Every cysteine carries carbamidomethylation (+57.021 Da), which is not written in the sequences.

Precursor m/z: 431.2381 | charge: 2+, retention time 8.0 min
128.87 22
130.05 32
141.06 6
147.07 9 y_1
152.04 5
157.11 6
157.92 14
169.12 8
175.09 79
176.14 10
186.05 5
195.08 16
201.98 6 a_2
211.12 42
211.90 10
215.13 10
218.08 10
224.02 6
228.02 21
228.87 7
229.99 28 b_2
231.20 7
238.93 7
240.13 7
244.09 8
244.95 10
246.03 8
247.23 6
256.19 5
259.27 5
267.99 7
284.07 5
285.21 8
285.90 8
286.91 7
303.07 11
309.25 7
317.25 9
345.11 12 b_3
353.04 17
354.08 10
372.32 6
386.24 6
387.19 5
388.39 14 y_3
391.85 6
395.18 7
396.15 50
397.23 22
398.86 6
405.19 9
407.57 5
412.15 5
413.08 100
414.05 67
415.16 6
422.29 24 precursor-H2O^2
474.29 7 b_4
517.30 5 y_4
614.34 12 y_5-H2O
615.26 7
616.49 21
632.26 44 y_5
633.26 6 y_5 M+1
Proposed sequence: TQDELKK
Conf.: probable
Modifications: none | Monoisotopic mass: 860.4603 Da | Bonds covered: 4 of 6 | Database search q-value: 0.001 | Protein match: Ribose-5-phosphate isomerase A (rpiA, P0A7Z2) | Position in protein: 2-8 | Species: Escherichia coli | Residues whose order the peaks leave open: T1-Q2, L5-K6

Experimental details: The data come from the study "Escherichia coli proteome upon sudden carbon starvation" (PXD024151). The origin of the sample is Escherichia coli. Conditions of this sample: material: cells. Proteolysis: trypsin. Acquisition: CID on LTQ Orbitrap Elite. Fragment masses are of low resolution, good to about 0.5 m/z.